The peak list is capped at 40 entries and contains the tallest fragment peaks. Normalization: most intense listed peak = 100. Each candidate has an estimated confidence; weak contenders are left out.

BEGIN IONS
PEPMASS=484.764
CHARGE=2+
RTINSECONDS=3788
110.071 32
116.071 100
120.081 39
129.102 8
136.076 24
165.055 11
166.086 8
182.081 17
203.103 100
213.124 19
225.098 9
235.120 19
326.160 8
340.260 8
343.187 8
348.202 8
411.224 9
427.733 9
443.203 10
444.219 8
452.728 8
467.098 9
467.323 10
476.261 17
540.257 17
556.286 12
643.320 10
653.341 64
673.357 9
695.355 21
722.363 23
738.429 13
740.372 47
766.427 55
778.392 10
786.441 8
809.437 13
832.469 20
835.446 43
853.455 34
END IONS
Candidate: IPHSAFISP
Chance of being right: 0.99
Modifications: none | Calculated mass: 967.5127 Da | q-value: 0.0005 | Taxon: Homo sapiens | Residues the ladder does not order: I1-H3, S4-F6
Assigned peaks: y1 (116.071) | y2 (203.103) | b3 (348.202) | b6 (653.341) | b7 (766.427) | b8 (853.455) | y7-H2O (740.372) | b8-H2O (835.446) | a7 (738.429) | int(HS) (225.098) | int(PH) (235.120) | int(HSAF) (443.203) | int(PHSAF) (540.257) | immonium H (110.071) | immonium F (120.081)

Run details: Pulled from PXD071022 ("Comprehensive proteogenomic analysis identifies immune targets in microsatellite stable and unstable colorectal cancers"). Species sampled: Homo sapiens. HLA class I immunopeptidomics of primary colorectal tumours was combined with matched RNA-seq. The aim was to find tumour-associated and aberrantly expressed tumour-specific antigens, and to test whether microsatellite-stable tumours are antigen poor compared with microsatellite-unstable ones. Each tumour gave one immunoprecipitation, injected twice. Experimental condition: material: primary tumor tissue (colon); clinical group: colorectal adenocarcinoma; extract: HLA class I peptides (W6/32 immunoprecipitation). No digest: the peptides were measured without adding a protease. The instrument in this experiment was Orbitrap Ascend.